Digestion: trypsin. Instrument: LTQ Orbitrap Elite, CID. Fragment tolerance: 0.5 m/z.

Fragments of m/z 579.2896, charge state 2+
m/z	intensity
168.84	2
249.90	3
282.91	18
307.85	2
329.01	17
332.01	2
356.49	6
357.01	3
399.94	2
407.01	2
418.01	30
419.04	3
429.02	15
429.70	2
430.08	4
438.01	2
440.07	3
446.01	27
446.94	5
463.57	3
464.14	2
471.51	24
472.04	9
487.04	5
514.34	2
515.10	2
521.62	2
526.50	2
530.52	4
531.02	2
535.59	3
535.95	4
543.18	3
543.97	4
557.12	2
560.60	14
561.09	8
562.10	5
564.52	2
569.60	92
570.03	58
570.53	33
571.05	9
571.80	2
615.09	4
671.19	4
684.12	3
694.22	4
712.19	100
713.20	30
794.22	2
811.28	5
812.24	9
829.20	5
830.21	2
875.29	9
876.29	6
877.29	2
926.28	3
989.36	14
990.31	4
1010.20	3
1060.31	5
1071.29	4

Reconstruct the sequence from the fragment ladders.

The precursor ion (m/z 579.2896, charge 2+) has a neutral mass of 1156.565 Da.

y series | from C-terminus | start H2O + H+ (19.018):
y? 329.01: +309.99 = tentatively F + Y, or M(+15.99) + Y, order unknown
y? 430.08: +101.07 = T
y? 487.04: +56.96 = G
y? 615.09: +128.05 = K/Q
y? 712.19: +97.10 = P
y? 875.29: +163.10 = Y
y? 989.36: +114.07 = N
y? 1060.31: +70.95 = A
Last y -> MH+ (whole peptide): 97.26 = P

Starting from a proton (1.007), the b series reads from the N-terminus:
b2 168.84: +167.83 = tentatively A + P, order unknown
b3 282.91: +114.07 = N
b4 446.01: +163.10 = Y
b5 543.18: +97.17 = P
b6 671.19: +128.01 = K/Q
b8 829.20: +158.01 = tentatively A + S, or G + T, order unknown
b9 926.28: +97.08 = P
(MH+ - H2O) less the final b ion: 213.28 = tentatively G + R, or N + V, order unknown

These steps get as far as PANYP(K/Q)GTP[213.28], leaving the gaps open.

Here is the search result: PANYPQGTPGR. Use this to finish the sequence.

Gap 213.28 -> GR (213.123)
The peptide's calculated mass is 1156.563 Da.

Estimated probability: 0.99
Matched peaks: 168.84 b(2) | 282.91 b(3) | 329.01 y(3) | 356.49 y(7) 2+ | 418.01 a(4) | 429.02 b(4)-NH3 | 430.08 y(4) | 438.01 y(8) 2+ | 446.01 b(4) | 446.94 b(4) isotope | 487.04 y(5) | 515.10 a(5) | 543.18 b(5) | 570.03 precursor-H2O 2+ | 615.09 y(6) | 671.19 b(6) | 694.22 y(7)-H2O | 712.19 y(7) | 713.20 y(7) isotope | 811.28 b(8)-H2O | 812.24 b(8)-NH3 | 829.20 b(8) | 830.21 b(8) isotope | 875.29 y(8) | 876.29 y(8) isotope | 926.28 b(9) | 989.36 y(9) | 990.31 y(9) isotope | 1060.31 y(10)